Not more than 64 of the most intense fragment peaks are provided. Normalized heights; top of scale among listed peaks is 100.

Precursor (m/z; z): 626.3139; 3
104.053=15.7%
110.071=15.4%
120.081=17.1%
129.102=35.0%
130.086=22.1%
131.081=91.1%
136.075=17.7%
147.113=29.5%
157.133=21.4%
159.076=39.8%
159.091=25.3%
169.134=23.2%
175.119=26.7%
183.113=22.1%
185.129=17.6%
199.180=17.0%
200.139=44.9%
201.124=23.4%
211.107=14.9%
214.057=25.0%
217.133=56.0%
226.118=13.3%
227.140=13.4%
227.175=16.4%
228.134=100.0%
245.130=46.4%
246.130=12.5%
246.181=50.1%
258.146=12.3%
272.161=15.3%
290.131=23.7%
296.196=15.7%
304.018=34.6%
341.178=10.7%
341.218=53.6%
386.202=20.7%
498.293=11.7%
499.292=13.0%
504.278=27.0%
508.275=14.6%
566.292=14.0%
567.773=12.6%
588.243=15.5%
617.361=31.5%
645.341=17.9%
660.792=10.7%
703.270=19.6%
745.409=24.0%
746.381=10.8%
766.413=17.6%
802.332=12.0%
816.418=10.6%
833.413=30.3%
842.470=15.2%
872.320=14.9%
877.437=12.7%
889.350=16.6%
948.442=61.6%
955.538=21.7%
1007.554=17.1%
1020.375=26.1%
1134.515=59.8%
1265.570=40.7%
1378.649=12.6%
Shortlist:
  SALNLLMWDSTHFDVK (confidence 99%)
Mods: none
Calculated monoisotopic mass: 1875.9189 Da
Bond coverage: 13 of 15
Protein match: Selenide, water dikinase (selD, A0ABN0BBA3)
Organism: Helicobacter cinaedi
Neutral mass: 1875.920 Da
Stretches of unproven order: S1-A2, F13-D14
Ions assigned: y1+ (147.113) | y2+ (246.181) | y4+ (508.275) | y5+ (645.341) | y6+ (746.381) | y7+ (833.413) | y8+ (948.442) | y9+ (1134.515) | y9++ (567.773) | y10+ (1265.570) | y11+ (1378.649) | b2+ (159.076) | b3+ (272.161) | b4+ (386.202) | b5+ (499.292) | y1-H2O+ (129.102) | y1-NH3+ (130.086) | y4-NH3++ (246.130) | a2+ (131.081) | internal-LNL (341.218) | M immonium (104.053) | H immonium (110.071) | F immonium (120.081) | W immonium (159.091)

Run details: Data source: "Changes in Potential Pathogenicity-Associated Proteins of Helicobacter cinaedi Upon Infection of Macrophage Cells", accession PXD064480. Organism: Helicobacter cinaedi CCUG 18818 = ATCC BAA-847. Bacterial cells lysed in SDS/urea, reduced with DTT, alkylated with iodoacetamide, trypsin digested, StageTip desalted; nanoLC on 50 cm C18 column, Q Exactive HF-X DDA top-15 HCD; Mascot and X! Tandem search. Digestion protease: trypsin.